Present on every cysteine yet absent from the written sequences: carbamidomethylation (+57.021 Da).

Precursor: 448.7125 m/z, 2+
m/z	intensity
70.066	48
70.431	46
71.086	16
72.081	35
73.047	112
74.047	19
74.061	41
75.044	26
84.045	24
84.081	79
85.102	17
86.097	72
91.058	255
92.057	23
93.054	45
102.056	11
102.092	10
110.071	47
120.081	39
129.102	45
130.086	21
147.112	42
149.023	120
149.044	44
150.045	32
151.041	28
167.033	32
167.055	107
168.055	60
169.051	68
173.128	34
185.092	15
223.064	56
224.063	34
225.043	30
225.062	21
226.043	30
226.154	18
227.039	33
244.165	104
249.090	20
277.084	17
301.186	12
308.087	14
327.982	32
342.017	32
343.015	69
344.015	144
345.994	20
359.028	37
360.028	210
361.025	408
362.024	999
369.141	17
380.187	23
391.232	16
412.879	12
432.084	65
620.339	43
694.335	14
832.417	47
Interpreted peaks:
y1 +K: 147.112
y2 +P: 244.165
y3 +F: 391.232
y6 +GTA: 620.339
b2 +M[Oxidation]E: 277.084
y1-H2O: 129.102
y1-NH3: 130.086
y2-H2O: 226.154
a2: 249.090
immonium P: 70.066
immonium T: 74.061
immonium E-H2O: 84.045
immonium K-NH3: 84.081
immonium E: 102.056
immonium F: 120.081
Best candidate: M[Oxidation]EGTAFPK
Chance of being right: 0.90
Modified residues: oxidation on M1
Theoretical neutral mass: 895.4110 Da
Precursor mass error: -0.6 ppm
Matched intensity: 14%
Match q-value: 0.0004
From protein: Thiol-disulfide isomerase or thioredoxin (SAMN05444388_10221, A0A1M5IB72)
Taxon: Flavobacterium johnsoniae
Measured neutral mass: 895.410 Da

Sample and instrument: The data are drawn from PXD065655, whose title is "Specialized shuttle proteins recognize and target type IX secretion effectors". Origin (species): Flavobacterium johnsoniae. Sample conditions: strain: CJ1827 (streptomycin-resistant derivative of ATCC 17061); material: cell lysate; medium: Casitone Yeast Extract (CYE); extract: anti-GFP co-immunoprecipitation after DSSO cross-linking. The digestion used trypsin. These spectra were measured on Q Exactive Plus. These are deconvoluted peaks, so an ion of higher charge, the precursor included, can appear at its 1+ m/z.